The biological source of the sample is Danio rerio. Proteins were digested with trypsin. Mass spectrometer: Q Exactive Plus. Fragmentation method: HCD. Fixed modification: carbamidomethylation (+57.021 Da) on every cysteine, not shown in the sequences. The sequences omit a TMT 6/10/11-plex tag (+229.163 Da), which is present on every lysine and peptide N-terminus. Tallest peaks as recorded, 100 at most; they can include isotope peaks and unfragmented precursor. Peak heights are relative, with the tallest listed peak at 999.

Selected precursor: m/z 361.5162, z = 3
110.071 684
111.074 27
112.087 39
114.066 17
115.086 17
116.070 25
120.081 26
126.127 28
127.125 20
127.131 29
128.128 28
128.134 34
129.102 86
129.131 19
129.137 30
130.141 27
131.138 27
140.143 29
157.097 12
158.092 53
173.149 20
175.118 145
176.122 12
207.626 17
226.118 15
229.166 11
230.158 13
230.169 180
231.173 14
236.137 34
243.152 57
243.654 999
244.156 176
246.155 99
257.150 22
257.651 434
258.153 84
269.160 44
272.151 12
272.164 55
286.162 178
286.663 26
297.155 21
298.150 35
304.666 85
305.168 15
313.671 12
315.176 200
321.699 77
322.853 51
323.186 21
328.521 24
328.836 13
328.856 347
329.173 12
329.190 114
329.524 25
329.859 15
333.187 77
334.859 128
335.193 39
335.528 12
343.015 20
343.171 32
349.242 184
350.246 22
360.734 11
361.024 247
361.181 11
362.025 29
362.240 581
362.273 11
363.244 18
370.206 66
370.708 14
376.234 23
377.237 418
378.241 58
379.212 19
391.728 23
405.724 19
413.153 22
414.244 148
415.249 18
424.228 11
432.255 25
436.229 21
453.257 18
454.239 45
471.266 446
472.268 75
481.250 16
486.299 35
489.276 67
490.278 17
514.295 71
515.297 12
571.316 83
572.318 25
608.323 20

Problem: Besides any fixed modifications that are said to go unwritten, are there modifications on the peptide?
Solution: Yes, the peptide carries phosphorylation on S5.

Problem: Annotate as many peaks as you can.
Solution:
m/z 175.12: y1
m/z 246.16: y2
m/z 413.15: y3
m/z 377.24: b1
m/z 514.30: b2
m/z 257.65: b2^2+
m/z 571.32: b3
m/z 286.16: b3^2+
m/z 158.09: y1-NH3
m/z 315.18: y3-H3PO4
m/z 414.24: y4-H3PO4
m/z 207.63: y4-H3PO4^2+
m/z 471.27: y5-H3PO4
m/z 236.14: y5-H3PO4^2+
m/z 608.32: y6-H3PO4
m/z 304.67: y6-H3PO4^2+
m/z 370.21: b5-H3PO4^2+
m/z 405.72: b6-H3PO4^2+
m/z 349.24: a1
m/z 486.30: a2
m/z 328.86: precursor-H3PO4^3+
m/z 129.10: internal-GV-CO
m/z 157.10: internal-GV
m/z 110.07: Imm-H
m/z 112.09: Imm-R-NH3
m/z 120.08: Imm-F
m/z 230.17: whole tag
m/z 126.13: reporter
m/z 127.13: reporter
m/z 127.13: reporter
m/z 128.13: reporter
m/z 128.13: reporter
m/z 129.13: reporter
m/z 129.14: reporter
m/z 130.14: reporter
m/z 131.14: reporter
m/z 111.07: Imm-H iso1
m/z 176.12: y1 iso1
m/z 231.17: whole tag iso1
m/z 258.15: b2^2+ iso1
m/z 286.66: b3^2+ iso1
m/z 305.17: y6-H3PO4^2+ iso1
m/z 329.19: precursor-H3PO4^3+ iso1
m/z 329.52: precursor-H3PO4^3+ iso2
m/z 329.86: precursor-H3PO4^3+ iso3
m/z 350.25: a1 iso1
m/z 370.71: b5-H3PO4^2+ iso1
m/z 378.24: b1 iso1
m/z 415.25: y4-H3PO4 iso1
m/z 472.27: y5-H3PO4 iso1
m/z 515.30: b2 iso1
m/z 572.32: b3 iso1

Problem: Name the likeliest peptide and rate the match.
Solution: FHGVS[Phospho]AR - firm

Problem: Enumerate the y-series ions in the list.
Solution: y1, y2 and y3.

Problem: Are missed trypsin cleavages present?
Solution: None present.